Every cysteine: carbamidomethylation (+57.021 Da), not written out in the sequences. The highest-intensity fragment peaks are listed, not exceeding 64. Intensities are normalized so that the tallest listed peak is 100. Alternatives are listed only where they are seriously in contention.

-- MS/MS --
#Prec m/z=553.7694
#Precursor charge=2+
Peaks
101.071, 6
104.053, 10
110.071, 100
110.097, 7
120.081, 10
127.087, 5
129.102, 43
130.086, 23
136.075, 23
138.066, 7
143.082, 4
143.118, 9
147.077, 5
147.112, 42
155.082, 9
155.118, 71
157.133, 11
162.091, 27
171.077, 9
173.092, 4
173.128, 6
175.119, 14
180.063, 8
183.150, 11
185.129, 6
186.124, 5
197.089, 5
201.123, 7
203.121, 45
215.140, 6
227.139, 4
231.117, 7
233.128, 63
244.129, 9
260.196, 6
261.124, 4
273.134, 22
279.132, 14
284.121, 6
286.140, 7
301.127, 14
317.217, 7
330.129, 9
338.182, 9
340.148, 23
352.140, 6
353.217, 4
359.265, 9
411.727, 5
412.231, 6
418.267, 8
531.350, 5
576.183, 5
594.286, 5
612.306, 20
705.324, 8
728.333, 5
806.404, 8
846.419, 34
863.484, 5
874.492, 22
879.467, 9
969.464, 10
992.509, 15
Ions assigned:
| m/z | ion |
|---|---|
| 110.071 | Imm-H |
| 129.102 | y1-18 |
| 147.112 | y1 |
| 136.075 | Imm-Y |
| 130.086 | y1-17 |
| 273.134 | a2 |
| 301.127 | b2 |
| 969.464 | y8 |
| 806.404 | y7 |
| 418.267 | y4 |
| 317.217 | y3 |
| 201.123 | y4-17^2 |
| 260.196 | y2 |
| 531.350 | y5 |
| 576.183 | b4 |
Matches:
#1 HYCDITGLK, 99%
Mods: only the fixed ones
Elemental formula: C48H75N13O15S
Theoretical neutral mass: 1105.5226 Da
Mass error: +1.5 ppm
Share of listed intensity explained: 34%
Cleavages seen: 7 of 8
Precursor neutral mass: 1105.524 Da
Residues the ladder does not order: C3-D4

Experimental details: Derived from Saccharomycopsis capsularis. The protease here was trypsin. The spectra were recorded on Q Exactive. Multiply charged fragments may be listed at their singly charged m/z, since the data were charge-deconvoluted.